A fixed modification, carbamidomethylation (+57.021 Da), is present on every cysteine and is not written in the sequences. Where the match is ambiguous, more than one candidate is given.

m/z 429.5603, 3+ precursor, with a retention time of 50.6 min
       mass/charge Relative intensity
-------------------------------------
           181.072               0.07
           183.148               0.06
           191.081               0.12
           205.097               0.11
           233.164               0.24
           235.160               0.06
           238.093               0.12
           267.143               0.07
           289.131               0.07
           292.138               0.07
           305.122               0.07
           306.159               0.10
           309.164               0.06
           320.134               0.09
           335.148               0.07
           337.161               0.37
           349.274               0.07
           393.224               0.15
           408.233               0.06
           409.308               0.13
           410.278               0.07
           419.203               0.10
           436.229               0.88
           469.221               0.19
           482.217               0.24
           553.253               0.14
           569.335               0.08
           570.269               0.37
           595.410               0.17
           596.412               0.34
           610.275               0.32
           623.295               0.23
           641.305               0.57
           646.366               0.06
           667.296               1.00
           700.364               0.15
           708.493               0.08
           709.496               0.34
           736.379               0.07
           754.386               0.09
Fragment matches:
b1	181.072
b2	238.093
b5++	267.143
y2-NH3	289.131
y2	306.159
a3	309.164
b3	337.161
a4	408.233
b4	436.229
y3	469.221
y4	570.269
y5-H2O	623.295
y5	641.305
b6	646.366
y6-H2O	736.379
y6	754.386
Putative peptide: (carb)-HGVVPLATYMR - confident, 99%
Chemical formula: C57H91N17O15S; Share of listed intensity explained: 44%; Bond coverage: 9 of 10; Protein: Large ribosomal subunit protein eL21 (RPL21, P46778); Organism: Homo sapiens; Order not fixed by the main ion series: M10-R11

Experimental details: Sample source (organism): Homo sapiens. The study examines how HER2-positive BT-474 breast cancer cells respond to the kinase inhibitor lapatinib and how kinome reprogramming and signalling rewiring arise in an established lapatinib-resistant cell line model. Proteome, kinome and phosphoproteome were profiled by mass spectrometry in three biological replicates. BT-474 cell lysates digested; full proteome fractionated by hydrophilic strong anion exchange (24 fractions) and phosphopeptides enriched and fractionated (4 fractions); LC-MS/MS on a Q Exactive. Recorded for this sample: strain: BT-474; material: cultured breast cancer cells; extract: full proteome, hydrophilic strong anion exchange fractionation; fraction: 2. Proteolysis: trypsin. Peptide fragmentation: HCD.